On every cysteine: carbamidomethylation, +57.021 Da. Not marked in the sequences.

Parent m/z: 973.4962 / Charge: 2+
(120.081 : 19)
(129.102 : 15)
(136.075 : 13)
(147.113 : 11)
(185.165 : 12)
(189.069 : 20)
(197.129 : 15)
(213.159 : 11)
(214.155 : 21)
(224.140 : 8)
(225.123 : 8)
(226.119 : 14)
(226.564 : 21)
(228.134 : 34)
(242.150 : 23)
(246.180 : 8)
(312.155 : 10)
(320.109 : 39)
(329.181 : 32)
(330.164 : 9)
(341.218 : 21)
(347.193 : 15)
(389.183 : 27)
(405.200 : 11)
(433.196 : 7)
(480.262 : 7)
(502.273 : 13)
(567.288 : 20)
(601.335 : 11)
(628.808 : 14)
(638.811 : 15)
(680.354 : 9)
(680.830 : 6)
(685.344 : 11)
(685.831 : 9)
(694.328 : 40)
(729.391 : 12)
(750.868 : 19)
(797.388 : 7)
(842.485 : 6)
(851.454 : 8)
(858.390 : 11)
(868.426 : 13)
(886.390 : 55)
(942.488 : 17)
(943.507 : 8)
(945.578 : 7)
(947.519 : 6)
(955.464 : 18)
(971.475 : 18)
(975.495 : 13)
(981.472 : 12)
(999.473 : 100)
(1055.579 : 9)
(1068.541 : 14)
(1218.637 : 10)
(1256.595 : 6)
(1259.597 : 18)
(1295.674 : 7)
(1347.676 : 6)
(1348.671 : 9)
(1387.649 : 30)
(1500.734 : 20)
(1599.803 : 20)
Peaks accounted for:
| m/z | ion |
|---|---|
| 347.193 | y3+ |
| 947.519 | y8+ |
| 189.069 | b2+ |
| 320.109 | b3+ |
| 433.196 | b4+ |
| 886.390 | b9+ |
| 999.473 | b10+ |
| 1259.597 | b12+ |
| 1387.649 | b13+ |
| 694.328 | b13++ |
| 1500.734 | b14+ |
| 750.868 | b14++ |
| 1599.803 | b15+ |
| 329.181 | y3-H2O+ |
| 330.164 | y3-NH3+ |
| 981.472 | b10-H2O+ |
| 405.200 | a4+ |
| 858.390 | a9+ |
| 971.475 | a10+ |
| 185.165 | int LV-CO |
| 213.159 | int LV |
| 214.155 | int QL-CO |
| 228.134 | int VQ |
| 242.150 | int QL |
| 341.218 | int QLV |
| 389.183 | int PYQ |
| 601.335 | int PYQLV |
| 729.391 | int PYQLVQ |
| 136.075 | imm. Y |
Putative peptide: MGMLSASAHIPYQLVQLS (confident)
Mods: none | Formula: C86H140N22O25S2 | Precursor mass error: -1.2 ppm | Explained intensity: 63% | Source protein: DUF5723 domain-containing protein (Ferpe_0352, H9UAF0) | Position in protein: 135-152 | Protein's organism: Fervidobacterium pennivorans | Measured neutral mass: 1944.978 Da | Termini: one end was not made by the enzyme | Order not shown by the fragments: M1-G2, S5-H9, P11-Y12, Q16-S18

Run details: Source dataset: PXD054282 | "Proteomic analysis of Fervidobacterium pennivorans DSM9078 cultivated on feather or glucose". Material from Fervidobacterium pennivorans DSM 9078 was analysed. Conditions of this sample: strain: DSM 9078; genome: CP003260. Proteins were cut into peptides with trypsin. Data were collected on Orbitrap Exploris 480.